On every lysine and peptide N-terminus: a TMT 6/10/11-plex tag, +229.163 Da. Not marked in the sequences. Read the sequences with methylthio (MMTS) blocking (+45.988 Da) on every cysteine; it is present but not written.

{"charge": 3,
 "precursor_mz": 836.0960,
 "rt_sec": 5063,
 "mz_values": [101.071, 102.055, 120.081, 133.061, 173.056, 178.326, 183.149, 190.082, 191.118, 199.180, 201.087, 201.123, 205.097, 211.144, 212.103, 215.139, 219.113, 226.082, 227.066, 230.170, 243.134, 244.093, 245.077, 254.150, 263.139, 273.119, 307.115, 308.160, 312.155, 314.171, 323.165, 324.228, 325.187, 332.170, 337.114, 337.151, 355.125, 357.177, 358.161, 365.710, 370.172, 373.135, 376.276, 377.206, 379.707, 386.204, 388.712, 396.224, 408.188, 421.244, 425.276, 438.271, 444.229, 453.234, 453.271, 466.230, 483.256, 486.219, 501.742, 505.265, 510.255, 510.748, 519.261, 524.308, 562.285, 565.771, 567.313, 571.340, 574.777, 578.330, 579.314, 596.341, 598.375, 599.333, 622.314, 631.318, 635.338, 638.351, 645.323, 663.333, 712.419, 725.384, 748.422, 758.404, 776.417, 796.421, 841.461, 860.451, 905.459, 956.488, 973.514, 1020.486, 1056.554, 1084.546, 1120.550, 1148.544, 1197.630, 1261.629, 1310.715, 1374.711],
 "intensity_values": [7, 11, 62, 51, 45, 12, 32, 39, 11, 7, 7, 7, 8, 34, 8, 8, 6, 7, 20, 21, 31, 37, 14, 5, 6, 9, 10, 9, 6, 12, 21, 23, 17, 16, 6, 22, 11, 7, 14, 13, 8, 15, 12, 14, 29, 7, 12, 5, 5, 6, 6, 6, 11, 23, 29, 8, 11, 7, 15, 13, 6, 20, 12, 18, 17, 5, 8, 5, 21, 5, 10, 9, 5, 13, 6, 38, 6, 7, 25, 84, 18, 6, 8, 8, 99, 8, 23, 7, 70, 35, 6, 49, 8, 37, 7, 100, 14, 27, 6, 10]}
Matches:
  M(ox)QGTLEDQIISANPLLEAFGN (confidence 99%)
PTMs: oxidation on M1
Elemental formula: C106[13C]4H177N26[15N]O37S
Mass error: +1.5 ppm
Explained intensity: 76%
Cleavages seen: 15 of 20
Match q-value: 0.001
Peak labels: {"1148.544": "b8", "776.417": "b5", "663.333": "b4", "905.459": "b6", "120.081": "immonium F", "133.061": "y1", "1020.486": "b7", "173.056": "y2-NH3", "190.082": "y2", "244.093": "int(DQ)", "1084.546": "b8-CH4SO", "956.488": "y9-H2O", "211.144": "int(PL)", "183.149": "int(PL-CO)", "243.134": "int(LE)", "453.271": "int(PLLE)", "1261.629": "b9", "645.323": "b4-H2O", "324.228": "int(PLL)", "841.461": "b6-CH4SO", "337.151": "y3", "230.170": "whole tag", "227.066": "int(ED-H2O)", "712.419": "b5-CH4SO", "524.308": "int(PLLEA)", "562.285": "b3", "325.187": "int(NPL)", "373.135": "int(EDQ)", "1197.630": "b9-CH4SO", "377.206": "b1", "245.077": "int(ED)", "358.161": "int(LED)", "599.333": "b4-CH4SO", "505.265": "b2", "314.171": "int(LEA)", "102.055": "immonium E", "355.125": "int(EDQ-H2O)", "191.118": "int(AF-CO)", "1374.711": "b10", "273.119": "int(SAN)", "205.097": "int(FG)", "748.422": "a5", "212.103": "int(NP)", "370.172": "int(SANP)", "215.139": "int(TL)", "758.404": "b5-H2O", "486.219": "int(LEDQ)", "1120.550": "a8", "201.123": "int(IS)", "201.087": "int(EA)", "357.177": "int(DQI)", "860.451": "y8", "101.071": "immonium Q", "386.204": "int(ISAN)", "1310.715": "b10-CH4SO", "219.113": "int(AF)", "438.271": "int(NPLL)", "635.338": "a4", "408.188": "y4", "396.224": "int(ANPL)"}

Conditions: The sample was obtained from Mus musculus. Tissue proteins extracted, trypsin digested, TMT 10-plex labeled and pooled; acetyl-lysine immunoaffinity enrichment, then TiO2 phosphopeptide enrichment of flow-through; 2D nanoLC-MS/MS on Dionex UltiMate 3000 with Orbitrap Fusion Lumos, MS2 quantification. Recorded for this sample: strain: C57BL/6J; material: quadriceps muscle; extract: TiO2 phosphopeptide enrichment (acetyl-lysine flow-through); sex: male; mixed groups: young, aged, aged + Corylin, pooled reference. Cleaved with trypsin. Source instrument: Orbitrap Fusion Lumos.